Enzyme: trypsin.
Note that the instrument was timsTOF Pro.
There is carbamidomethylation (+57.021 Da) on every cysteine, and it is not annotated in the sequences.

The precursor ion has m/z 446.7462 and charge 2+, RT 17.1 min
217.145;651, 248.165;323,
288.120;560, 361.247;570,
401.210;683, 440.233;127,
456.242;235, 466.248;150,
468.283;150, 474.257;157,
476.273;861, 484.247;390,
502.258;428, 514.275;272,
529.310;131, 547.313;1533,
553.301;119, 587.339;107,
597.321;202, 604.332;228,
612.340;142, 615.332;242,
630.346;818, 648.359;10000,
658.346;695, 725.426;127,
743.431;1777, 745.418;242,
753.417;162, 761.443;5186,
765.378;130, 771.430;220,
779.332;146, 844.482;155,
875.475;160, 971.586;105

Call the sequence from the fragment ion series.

The precursor sits at m/z 446.7462 with charge 2+, so the neutral mass is 891.478 Da.

Take water plus a proton (19.018) as the start and read the y series from the C-terminus:
y2 248.165: +229.147 = a gap consistent with K + T
y3 361.247: +113.082 = L/I
y4 476.273: +115.026 = D
y5 547.313: +71.040 = A
y6 648.359: +101.046 = T
y7 761.443: +113.084 = L/I
From: last y ion; to: whole peptide (MH+); difference: 131.04 = M

That gives MLTADL[229.147]; these steps do not settle the rest. L is written for L/I.

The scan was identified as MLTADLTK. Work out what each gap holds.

229.147 Da is TK, whose residues add up to 229.143.
Peptide mass: 891.474 Da (calculated).

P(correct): 99%
Peak annotations: 248.165 is y2; 288.120 is int TAD; 361.247 is y3; 476.273 is y4; 547.313 is y5; 630.346 is y6-18; 648.359 is y6; 743.431 is y7-18; 761.443 is y7